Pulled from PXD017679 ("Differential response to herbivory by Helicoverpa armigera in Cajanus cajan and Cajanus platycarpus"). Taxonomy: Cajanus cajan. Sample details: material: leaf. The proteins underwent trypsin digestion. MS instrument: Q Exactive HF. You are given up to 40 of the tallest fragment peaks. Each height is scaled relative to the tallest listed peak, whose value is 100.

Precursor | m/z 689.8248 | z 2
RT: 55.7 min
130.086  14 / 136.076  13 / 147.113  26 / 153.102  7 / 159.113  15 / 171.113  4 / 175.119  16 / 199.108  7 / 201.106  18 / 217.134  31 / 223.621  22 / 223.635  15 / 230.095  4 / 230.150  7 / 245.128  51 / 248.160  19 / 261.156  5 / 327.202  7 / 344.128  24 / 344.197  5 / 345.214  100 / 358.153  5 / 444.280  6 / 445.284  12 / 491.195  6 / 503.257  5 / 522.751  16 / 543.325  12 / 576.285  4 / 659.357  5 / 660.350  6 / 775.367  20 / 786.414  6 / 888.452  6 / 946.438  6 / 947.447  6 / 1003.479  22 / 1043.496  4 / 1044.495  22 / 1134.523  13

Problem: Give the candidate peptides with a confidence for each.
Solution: {"FPMDLSGQNQNK": "near certain, 99%"}

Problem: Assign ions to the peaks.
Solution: 130.086 [y1-NH3], 147.113 [y1], 217.134 [a2], 245.128 [b2], 261.156 [y2], 344.128 [internal PMD], 491.195 [b4], 503.257 [y4], 775.367 [y7], 888.452 [y8], 1003.479 [y9], 1134.523 [y10]
Probable second peptide in the scan: SVFPC[Carbamidomethyl]QDTPAVR/2 at m/z 688.84, with 175.119 [y1], 543.325 [y5], 786.414 [y7], 946.438 [y8], 1043.496 [y9]